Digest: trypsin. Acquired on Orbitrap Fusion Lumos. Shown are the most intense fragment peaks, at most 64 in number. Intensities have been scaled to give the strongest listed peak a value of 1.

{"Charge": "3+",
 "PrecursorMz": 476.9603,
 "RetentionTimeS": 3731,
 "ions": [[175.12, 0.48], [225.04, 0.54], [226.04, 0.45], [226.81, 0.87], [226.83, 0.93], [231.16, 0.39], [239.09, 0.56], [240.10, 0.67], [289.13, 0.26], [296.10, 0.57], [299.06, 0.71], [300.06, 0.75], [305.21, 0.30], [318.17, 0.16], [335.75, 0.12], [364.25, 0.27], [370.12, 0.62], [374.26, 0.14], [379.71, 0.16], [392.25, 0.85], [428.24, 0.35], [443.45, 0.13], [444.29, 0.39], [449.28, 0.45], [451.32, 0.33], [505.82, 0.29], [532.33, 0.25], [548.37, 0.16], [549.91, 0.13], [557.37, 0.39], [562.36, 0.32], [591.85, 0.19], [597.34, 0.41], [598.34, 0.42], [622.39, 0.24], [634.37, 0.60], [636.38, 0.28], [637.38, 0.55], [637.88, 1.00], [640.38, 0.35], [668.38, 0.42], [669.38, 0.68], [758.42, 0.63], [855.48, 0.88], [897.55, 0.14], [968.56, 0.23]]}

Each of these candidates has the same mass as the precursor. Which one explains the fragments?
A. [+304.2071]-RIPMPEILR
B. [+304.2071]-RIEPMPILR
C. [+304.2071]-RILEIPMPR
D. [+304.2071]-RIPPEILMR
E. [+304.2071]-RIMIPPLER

D - [+304.2071]-RIPPEILMR. Matched b and y ions per candidate: 7 for A, 5 for B, 5 for C, 12 for D and 5 for E.

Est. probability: 0.99
Matched peaks:
855.48 y7
758.42 y6
175.12 y1
449.28 b5++
231.16 b1++
557.37 b2-NH3
428.24 y7++
562.36 b7++
305.21 whole tag
505.82 b6++
289.13 y2-NH3
532.33 y4
968.56 y8
379.71 y6++
897.55 b5